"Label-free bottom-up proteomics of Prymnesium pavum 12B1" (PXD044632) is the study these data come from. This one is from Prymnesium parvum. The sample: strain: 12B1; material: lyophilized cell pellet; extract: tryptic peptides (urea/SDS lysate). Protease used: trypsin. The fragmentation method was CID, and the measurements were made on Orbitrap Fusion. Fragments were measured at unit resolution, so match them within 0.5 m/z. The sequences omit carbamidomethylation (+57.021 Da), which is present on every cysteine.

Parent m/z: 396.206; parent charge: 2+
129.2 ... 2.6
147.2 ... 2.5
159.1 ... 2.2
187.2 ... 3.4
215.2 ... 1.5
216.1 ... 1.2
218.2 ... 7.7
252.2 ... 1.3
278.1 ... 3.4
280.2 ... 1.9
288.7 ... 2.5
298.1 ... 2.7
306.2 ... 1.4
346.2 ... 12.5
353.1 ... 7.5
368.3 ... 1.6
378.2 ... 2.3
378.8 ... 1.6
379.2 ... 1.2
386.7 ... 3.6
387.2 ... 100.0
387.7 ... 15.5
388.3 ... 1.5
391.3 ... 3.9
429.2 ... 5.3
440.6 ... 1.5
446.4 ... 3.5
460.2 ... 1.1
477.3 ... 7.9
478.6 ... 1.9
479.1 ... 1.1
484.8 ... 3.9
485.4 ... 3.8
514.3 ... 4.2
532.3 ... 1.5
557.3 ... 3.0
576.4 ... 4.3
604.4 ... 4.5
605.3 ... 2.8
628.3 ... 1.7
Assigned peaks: 147.2 = y1 +K, 218.2 = y2 +A, 346.2 = y3 +Q, 477.3 = y4 +M, 576.4 = y5 +V, 288.7 = y5(2+), 446.4 = b4, 129.2 = y1-18, 298.1 = b3-17, 429.2 = b4-17, 557.3 = b5-17, 387.2 = precursor-18(2+)
Leading candidate: QSVMQAK, probability 99%
Protein match: Delta-aminolevulinic acid dehydratase (AB1Y20_021214, A0AB34JJ04); Residues: 213-219; Order not fixed by the main ion series: Q1-S2